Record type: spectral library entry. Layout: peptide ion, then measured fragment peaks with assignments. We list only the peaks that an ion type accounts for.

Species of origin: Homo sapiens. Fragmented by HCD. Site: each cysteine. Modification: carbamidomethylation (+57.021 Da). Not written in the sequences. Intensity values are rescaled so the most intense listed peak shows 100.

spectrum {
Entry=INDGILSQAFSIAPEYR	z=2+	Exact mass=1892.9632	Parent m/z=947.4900
1268.622 (100) y11
1381.712 (91) y12
564.276 (84) y4
635.314 (71) y5
1053.537 (60) y9
982.495 (60) y8
400.182 (50) b4
1181.594 (39) y10
835.425 (39) y7
513.266 (32) b5
338.181 (26) y2
227.175 (24) internal-IL
485.272 (22) a5
383.158 (20) b4-NH3
287.098 (19) internal-NDG
230.077 (18) internal-ND
136.076 (18) imm(Y)
175.119 (17) y1
748.394 (15) y6
1251.596 (14) y11-NH3
372.188 (13) a4
496.243 (13) b5-NH3
228.134 (13) b2
286.140 (11) internal-DGI
1666.835 (11) y15
399.225 (11) internal-DGIL
343.161 (11) b3
201.124 (10) internal-LS
199.182 (10) internal-IL-CO
1164.575 (7) y10-NH3
}
Posterior probability: 0.99

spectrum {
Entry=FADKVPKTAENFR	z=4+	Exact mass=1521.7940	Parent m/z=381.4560
120.081 (100) imm(F)
322.187 (24) y2
175.119 (22) y1
737.357 (20) y6
436.230 (16) y3
191.117 (13) a2
223.108 (12) b4-NH3^2
481.753 (11) y8^2
533.303 (9) a5
473.246 (9) y8-NH3^2
720.334 (8) y6-NH3
414.233 (7) internal-ADKV
472.747 (6) y8-H2O^2
636.308 (6) y5
565.265 (4) y4
219.113 (3) b2
561.301 (3) b5
419.202 (3) y3-NH3
424.715 (3) y7-NH3^2
719.345 (3) y6-H2O
}
Posterior probability: 0.99